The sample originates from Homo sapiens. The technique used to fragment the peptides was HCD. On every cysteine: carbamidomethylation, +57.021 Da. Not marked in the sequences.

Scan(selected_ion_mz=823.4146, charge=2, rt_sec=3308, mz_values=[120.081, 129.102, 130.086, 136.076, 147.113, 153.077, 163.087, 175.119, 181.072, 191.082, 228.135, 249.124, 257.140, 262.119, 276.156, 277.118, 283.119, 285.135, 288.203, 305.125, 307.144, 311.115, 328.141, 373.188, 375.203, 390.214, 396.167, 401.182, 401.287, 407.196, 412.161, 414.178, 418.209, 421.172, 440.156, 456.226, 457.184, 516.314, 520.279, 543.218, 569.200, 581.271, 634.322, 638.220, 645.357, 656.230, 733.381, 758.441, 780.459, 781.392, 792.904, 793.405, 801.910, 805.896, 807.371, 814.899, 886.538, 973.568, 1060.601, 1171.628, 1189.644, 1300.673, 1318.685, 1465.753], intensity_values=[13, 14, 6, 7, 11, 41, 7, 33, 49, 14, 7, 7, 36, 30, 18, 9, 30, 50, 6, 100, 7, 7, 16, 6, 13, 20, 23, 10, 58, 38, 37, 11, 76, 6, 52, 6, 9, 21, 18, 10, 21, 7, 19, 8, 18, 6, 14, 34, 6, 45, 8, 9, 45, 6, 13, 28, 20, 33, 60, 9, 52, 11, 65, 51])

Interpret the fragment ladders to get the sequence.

The neutral mass is 1644.815 Da for the 2+ precursor at m/z 823.4146.

y ions read from the C-terminal end; the starting point is water plus a proton (19.018):
y1 175.119: +156.101 = R
y2 288.203: +113.084 = L/I
y3 401.287: +113.084 = L/I
y4 516.314: +115.027 = D
y5 645.357: +129.043 = E
y6 758.441: +113.084 = L/I
y7 886.538: +128.097 = K
y8 973.568: +87.030 = S
y9 1060.601: +87.033 = S
y10 1189.644: +129.043 = E
y11 1318.685: +129.041 = E
y12 1465.753: +147.068 = F
Mass difference, last y ion to MH+: 180.07 = H with the terminal +43.01

b-ion series, N-terminus onward, starting at 1.007 (a proton):
b1 181.072: +180.065 = H with the terminal +43.01
b2 328.141: +147.069 = F
b3 457.184: +129.043 = E

The matched peptide reads [Carbamyl]-HFEESSKLEDLLR and has a calculated mass of 1644.811 Da. Telling L from I takes more than these masses.

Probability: 0.99
Fragment assignments: 120.081 [imm. F], 153.077 [a1], 175.119 [y1], 181.072 [b1], 249.124 [internal-FE-CO], 277.118 [internal-FE], 288.203 [y2], 328.141 [b2], 401.287 [y3], 457.184 [b3], 516.314 [y4], 645.357 [y5], 733.381 [y12^2], 758.441 [y6], 814.899 [parent-NH3^2], 886.538 [y7], 973.568 [y8], 1060.601 [y9], 1171.628 [y10-H2O], 1189.644 [y10], 1300.673 [y11-H2O], 1318.685 [y11], 1465.753 [y12]